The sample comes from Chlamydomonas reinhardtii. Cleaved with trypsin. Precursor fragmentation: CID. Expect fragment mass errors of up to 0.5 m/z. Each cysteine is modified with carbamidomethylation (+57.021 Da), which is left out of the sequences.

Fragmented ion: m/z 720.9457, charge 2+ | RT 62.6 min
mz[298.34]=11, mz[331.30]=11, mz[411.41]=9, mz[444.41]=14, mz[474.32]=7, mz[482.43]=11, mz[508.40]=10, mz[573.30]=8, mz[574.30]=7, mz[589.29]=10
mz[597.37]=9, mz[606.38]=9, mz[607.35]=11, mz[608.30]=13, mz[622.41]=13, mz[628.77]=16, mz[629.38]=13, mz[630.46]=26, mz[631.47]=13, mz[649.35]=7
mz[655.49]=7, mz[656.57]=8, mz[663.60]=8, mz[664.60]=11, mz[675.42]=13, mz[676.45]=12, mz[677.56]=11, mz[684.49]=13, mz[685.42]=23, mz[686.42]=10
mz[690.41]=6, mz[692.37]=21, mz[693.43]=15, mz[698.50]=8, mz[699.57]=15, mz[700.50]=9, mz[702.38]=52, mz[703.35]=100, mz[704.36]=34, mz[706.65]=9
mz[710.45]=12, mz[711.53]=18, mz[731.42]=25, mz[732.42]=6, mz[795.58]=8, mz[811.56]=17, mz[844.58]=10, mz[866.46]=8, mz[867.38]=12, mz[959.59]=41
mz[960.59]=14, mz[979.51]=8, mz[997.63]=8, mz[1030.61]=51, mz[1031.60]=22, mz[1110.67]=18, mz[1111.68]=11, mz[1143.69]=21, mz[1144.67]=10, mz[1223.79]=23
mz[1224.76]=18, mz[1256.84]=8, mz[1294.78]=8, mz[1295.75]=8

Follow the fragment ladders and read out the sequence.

A precursor at m/z 720.9457 with charge 2+ means a neutral mass of 1439.877 Da.

The y ions, taken from the C-terminus, build up from water plus a proton (19.018):
y? 331.30: +312.28 = possibly R + R
y? 444.41: +113.11 = L/I
y? 630.46: +186.05 = W
y? 731.42: +100.96 = T
y? 844.58: +113.16 = L/I
y? 959.59: +115.01 = D
y? 1030.61: +71.02 = A
y? 1143.69: +113.08 = L/I
y? 1256.84: +113.15 = L/I
Final y -> MH+: 184.04 = a gap consistent with A + L/I, or P + S

Stepping through the b ions from the N-terminus, beginning from a proton (1.007):
b? 298.34: +297.33 = a gap consistent with C(+57.02) + H
b? 411.41: +113.07 = L/I
b? 482.43: +71.02 = A
b? 597.37: +114.94 = D
b? 710.45: +113.08 = L/I
b? 811.56: +101.11 = T
b? 997.63: +186.07 = W
b? 1110.67: +113.04 = L/I
b? 1223.79: +113.12 = L/I
b? 1294.78: +70.99 = A
Last b ion to MH+ minus water: 128.09 = K/Q

Combined: [184.04 Da]LLADLTWLLA(K/Q). These steps give only the mass of each gap. L stands for leucine or isoleucine, which have the same mass.

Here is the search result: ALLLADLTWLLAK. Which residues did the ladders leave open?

184.04 Da is AL, whose residues add up to 184.121.
Total: 1439.875 Da calculated, 1439.877 Da from the precursor.

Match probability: 0.99
Assigned peaks:
298.34,b3
331.30,y3
411.41,b4
444.41,y4
482.43,b5
597.37,b6
630.46,y5
631.47,y5 M+1
685.42,y12^2+
710.45,b7
731.42,y6
732.42,y6 M+1
811.56,b8
844.58,y7
959.59,y8
960.59,y8 M+1
979.51,b9-H2O
997.63,b9
1030.61,y9
1031.60,y9 M+1
1110.67,b10
1111.68,b10 M+1
1143.69,y10
1144.67,y10 M+1
1223.79,b11
1224.76,b11 M+1
1256.84,y11
1294.78,b12
1295.75,b12 M+1